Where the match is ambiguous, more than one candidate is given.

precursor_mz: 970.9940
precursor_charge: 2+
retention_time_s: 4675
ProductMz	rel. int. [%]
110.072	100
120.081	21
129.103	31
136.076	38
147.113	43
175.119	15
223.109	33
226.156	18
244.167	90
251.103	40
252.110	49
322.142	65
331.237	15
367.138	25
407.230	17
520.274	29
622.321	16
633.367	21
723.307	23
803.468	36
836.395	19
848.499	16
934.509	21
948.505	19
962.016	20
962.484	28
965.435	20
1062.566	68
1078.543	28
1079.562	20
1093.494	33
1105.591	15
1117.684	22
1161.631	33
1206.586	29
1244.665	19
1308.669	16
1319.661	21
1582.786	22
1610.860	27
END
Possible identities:
#1 HNDLNELEQLLQSYPK: 99%
Modified residues: none
Chemical formula: C85H133N23O29
Calculated mass: 1939.9640 Da
Mass error: +4.9 ppm
Share of listed intensity explained: 58%
Backbone bonds with an ion: 11 of 15
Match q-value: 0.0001
Taxon: Saccharomyces cerevisiae
Neutral mass: 1939.973 Da
Peak assignments: H immonium 110.072 | y2 244.167 | b2 252.110 | y1 147.113 | int. SY 251.103 | Y immonium 136.076 | b9 1093.494 | int. SY-CO 223.109 | y1-H2O 129.103 | b10 1206.586 | precursor-NH3++ 962.484 | b3 367.138 | b6 723.307 | b11 1319.661 | b8 965.435 | b7 836.395 | y2-H2O 226.156 | y3 407.230 | y5 622.321 | y7 848.499 | y9 1105.591

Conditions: The material is from Saccharomyces cerevisiae. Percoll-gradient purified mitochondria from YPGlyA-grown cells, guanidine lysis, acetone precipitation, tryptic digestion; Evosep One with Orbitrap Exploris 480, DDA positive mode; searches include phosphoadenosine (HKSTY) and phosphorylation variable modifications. Experimental condition: material: mitochondria; genotype: fmp40 deletion; method: Orbitrap Exploris 480, DDA positive mode. The peptides come from proteins digested with trypsin. Frag. method: HCD.